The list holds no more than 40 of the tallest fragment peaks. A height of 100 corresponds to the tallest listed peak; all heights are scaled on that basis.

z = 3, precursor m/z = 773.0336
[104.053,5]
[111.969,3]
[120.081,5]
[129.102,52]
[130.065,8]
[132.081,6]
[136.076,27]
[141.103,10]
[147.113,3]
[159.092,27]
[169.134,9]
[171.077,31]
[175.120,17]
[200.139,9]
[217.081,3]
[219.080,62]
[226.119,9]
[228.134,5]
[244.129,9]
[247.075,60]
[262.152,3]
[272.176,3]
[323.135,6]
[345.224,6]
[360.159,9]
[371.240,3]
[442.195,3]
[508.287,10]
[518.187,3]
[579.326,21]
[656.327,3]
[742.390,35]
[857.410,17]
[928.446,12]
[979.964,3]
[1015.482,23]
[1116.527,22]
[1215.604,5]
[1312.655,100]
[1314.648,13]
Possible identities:
* DMIWTDDKPVTSADYAYGIR (confidence 99%)
Modified residues: none
Calculated monoisotopic mass: 2316.0732 Da
Precursor mass error: +2.5 ppm
Matched intensity: 72%
Cleavages seen: 13 of 19
Protein: Oligopeptide ABC transporter substrate-bindingprotein (TPE_2092, S6A4N0)
Position in protein: 99-118
Observed mass: 2316.079 Da
Annotated peaks: 104.05 [imm M], 136.08 [imm Y], 159.09 [imm W], 175.12 [y1], 217.08 [TD internal], 219.08 [a2], 244.13 [DK internal], 247.08 [b2], 345.22 [y3], 360.16 [b3], 508.29 [y4], 518.19 [WTDD internal], 579.33 [y5], 742.39 [y6], 857.41 [y7], 928.45 [y8], 1015.48 [y9], 1116.53 [y10], 1215.60 [y11], 1312.66 [y12]

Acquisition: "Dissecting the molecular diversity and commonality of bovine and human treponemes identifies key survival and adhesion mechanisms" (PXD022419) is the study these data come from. Recorded for this sample: organism: Treponema pedis; material: cell pellet. Digestion of the proteins employed trypsin. Data were collected on Q Exactive.